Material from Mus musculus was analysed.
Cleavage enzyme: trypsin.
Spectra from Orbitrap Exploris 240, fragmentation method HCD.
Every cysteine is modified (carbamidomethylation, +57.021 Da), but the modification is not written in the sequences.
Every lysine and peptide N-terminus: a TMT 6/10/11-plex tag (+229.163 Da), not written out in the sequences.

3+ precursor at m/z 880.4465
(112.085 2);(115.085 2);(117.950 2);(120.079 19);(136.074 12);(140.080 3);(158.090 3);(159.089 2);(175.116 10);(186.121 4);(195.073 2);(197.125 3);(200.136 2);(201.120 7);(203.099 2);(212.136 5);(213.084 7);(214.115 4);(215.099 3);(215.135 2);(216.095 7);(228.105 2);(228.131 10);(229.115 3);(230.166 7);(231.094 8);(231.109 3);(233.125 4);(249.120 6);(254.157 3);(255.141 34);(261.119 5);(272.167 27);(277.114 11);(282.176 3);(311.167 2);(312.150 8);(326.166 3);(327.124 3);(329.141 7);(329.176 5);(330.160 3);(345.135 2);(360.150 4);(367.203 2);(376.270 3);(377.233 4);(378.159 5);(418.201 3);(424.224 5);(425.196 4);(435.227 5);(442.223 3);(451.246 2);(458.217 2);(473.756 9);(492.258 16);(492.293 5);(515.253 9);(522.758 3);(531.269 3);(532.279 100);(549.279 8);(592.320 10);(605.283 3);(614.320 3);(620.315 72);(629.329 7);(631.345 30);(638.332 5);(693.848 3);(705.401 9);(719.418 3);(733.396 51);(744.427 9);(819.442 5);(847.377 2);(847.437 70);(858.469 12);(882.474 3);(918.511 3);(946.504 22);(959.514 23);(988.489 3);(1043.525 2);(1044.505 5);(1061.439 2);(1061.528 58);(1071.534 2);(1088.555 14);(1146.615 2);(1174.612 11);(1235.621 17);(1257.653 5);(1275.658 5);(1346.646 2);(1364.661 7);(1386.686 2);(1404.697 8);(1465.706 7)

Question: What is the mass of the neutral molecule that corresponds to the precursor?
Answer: Neutral mass = 3 × (m/z − 1.00728) = 2638.318 Da.

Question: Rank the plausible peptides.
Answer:
- FDGALNVDLTEFQ[+0.9840]TNLVPYPR (confidence 0.99)

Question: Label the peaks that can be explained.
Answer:
112.085: imm R-NH3
120.079: imm F
136.074: imm Y
158.090: y1-NH3
175.116: y1
186.121: internal-NV-CO
197.125: internal-VP
200.136: internal-LN-CO
201.120: internal-DL-CO
203.099: internal-TE-CO
213.084: internal-TE-H2O
214.115: internal-NV
215.099: internal-VD
215.135: internal-LT
216.095: internal-TN
228.131: internal-LN
229.115: internal-DL
230.166: cleaved tag
231.094: internal-TE
233.125: internal-PY-CO
249.120: internal-EF-CO
254.157: y2-H2O
255.141: y2-NH3
261.119: internal-PY
272.167: y2
277.114: internal-EF
311.167: internal-TNL-H2O
312.150: internal-DLT-H2O
327.124: internal-Q[+0.9840]TN-H2O
329.141: internal-NVD
329.176: internal-TNL
330.160: internal-DLT
345.135: internal-Q[+0.9840]TN
360.150: internal-TEF-H2O
377.233: b1
378.159: internal-TEF
418.201: y3-NH3
435.227: y3
442.223: internal-LNVD
458.217: internal-Q[+0.9840]TNL
492.258: b2
515.253: y4-NH3
531.269: b3-H2O
532.279: y4
549.279: b3
592.320: a4
614.320: y5-NH3
620.315: b4
631.345: y5
705.401: a5
733.396: b5
744.427: y6
819.442: a6
847.437: b6
858.469: y7
918.511: a7
946.504: b7
959.514: y8
1043.525: b8-H2O
1044.505: b8-NH3
1061.528: b8
1071.534: y9-NH3
1088.555: y9
1146.615: a9
1174.612: b9
1235.621: y10
1257.653: b10-H2O
1275.658: b10
1346.646: y11-H2O
1364.661: y11
1386.686: b11-H2O
1404.697: b11
1465.706: y12

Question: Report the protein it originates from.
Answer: Tubulin alpha-1A chain (Tuba1a, P68369), residues 244 to 264 (not unique: other genes encoding it, 7).

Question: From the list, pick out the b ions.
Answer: b1, b2, b3, b4, b5, b6, b7, b8, b9, b10 and b11.

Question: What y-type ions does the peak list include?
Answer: y1, y2, y3, y4, y5, y6, y7, y8, y9, y10, y11 and y12.